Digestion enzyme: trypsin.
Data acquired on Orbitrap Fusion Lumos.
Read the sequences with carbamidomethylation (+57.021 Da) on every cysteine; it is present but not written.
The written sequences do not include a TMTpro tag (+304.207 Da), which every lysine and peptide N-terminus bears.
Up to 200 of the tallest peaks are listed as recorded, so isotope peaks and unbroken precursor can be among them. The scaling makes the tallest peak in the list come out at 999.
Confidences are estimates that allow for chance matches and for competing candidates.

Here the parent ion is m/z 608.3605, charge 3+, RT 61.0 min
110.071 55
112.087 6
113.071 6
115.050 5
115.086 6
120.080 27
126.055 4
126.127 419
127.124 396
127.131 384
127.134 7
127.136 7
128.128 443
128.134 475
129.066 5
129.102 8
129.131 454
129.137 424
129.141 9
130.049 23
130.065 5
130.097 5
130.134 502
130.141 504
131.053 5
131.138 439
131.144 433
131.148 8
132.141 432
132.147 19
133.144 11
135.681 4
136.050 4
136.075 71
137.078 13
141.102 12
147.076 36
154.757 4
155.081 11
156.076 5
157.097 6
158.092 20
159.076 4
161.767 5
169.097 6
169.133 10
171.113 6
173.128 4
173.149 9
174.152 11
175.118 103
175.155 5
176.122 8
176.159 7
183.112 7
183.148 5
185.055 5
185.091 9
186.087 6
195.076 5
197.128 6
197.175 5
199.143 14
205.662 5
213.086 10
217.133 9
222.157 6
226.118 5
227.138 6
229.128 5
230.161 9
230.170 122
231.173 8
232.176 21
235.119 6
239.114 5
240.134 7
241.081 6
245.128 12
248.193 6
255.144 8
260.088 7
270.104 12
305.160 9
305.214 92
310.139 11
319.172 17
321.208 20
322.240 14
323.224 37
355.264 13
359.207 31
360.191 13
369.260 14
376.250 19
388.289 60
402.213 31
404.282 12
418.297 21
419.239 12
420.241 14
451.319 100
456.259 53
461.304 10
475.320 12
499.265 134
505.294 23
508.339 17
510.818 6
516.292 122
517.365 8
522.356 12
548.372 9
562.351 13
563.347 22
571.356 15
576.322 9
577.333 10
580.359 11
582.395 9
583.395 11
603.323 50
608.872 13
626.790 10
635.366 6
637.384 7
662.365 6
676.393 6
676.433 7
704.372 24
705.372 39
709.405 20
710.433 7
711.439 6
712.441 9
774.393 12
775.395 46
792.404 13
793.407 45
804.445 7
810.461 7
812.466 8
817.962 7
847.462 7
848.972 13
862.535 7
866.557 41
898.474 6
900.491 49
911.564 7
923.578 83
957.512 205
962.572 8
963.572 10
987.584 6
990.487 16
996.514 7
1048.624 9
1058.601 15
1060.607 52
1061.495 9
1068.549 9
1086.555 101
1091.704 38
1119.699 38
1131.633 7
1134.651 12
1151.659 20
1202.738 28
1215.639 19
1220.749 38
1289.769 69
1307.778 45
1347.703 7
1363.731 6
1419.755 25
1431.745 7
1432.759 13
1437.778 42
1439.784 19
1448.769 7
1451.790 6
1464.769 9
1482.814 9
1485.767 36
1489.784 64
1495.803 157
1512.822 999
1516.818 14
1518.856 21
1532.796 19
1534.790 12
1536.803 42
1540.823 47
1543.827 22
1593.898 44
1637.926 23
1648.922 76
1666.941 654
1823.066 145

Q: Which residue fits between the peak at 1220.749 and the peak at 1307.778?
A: Gap 87.029: serine (S), residue mass 87.032.

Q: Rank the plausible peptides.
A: KEGPVTSPPFR
How sure: near certain

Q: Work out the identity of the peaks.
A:
175.118  y1+
419.239  y3+
516.292  y4+
603.323  y5+
704.372  y6+
900.491  y8+
957.512  y9+
1086.555  y10+
369.260  b1++
866.557  b2+
923.578  b3+
510.818  b4++
1119.699  b5+
1220.749  b6+
1307.778  b7+
158.092  y1-NH3+
305.160  y2-NH3+
402.213  y3-NH3+
499.265  y4-NH3+
1068.549  y10-H2O+
1202.738  b6-H2O+
1289.769  b7-H2O+
1091.704  a5+
1823.066  parent+
112.087  imm R-NH3
120.080  imm F
305.214  intact tag
126.127  reporter ion
127.124  reporter ion
127.131  reporter ion
127.134  reporter ion
127.136  reporter ion
128.128  reporter ion
128.134  reporter ion
129.131  reporter ion
129.137  reporter ion
129.141  reporter ion
130.134  reporter ion
130.141  reporter ion
131.138  reporter ion
131.144  reporter ion
131.148  reporter ion
132.141  reporter ion
132.147  reporter ion
133.144  reporter ion
176.122  y1+ isotope

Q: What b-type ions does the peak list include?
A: b1, b2, b3, b4, b5, b6 and b7.

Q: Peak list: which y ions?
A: y1, y3, y4, y5, y6, y8, y9 and y10.

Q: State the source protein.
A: Serine/threonine-protein kinase WNK1 (Wnk1, P83741), residues 1967 to 1977.

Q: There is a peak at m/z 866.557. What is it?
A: The ion at m/z 866.557 is b2+, corresponding to the first 2 residues (KE), charge 1+.